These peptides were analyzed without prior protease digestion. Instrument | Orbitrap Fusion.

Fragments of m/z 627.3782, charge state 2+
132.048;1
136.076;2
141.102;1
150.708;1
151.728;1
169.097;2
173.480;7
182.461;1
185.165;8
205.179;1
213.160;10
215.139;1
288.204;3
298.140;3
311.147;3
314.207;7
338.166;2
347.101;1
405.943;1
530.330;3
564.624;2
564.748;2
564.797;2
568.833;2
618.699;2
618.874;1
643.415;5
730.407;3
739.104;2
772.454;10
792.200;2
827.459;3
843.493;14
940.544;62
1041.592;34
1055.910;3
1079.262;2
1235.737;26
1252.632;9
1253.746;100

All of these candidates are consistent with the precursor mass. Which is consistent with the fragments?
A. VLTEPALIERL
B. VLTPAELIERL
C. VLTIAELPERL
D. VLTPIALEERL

B. Counting the matched b and y ions gives 7 for A, 9 for B, 6 for C and 7 for D.

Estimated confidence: 99%
Peak assignments: y2 288.204, y4 530.330, y5 643.415, y6 772.454, y7 843.493, y8 940.544, y9 1041.592, b2 213.160, b3 314.207, y10-H2O²⁺ 568.833, a2 185.165, prec 1253.746, int. PA-CO 141.102, int. PA 169.097, int. LT 215.139, int. PAE 298.140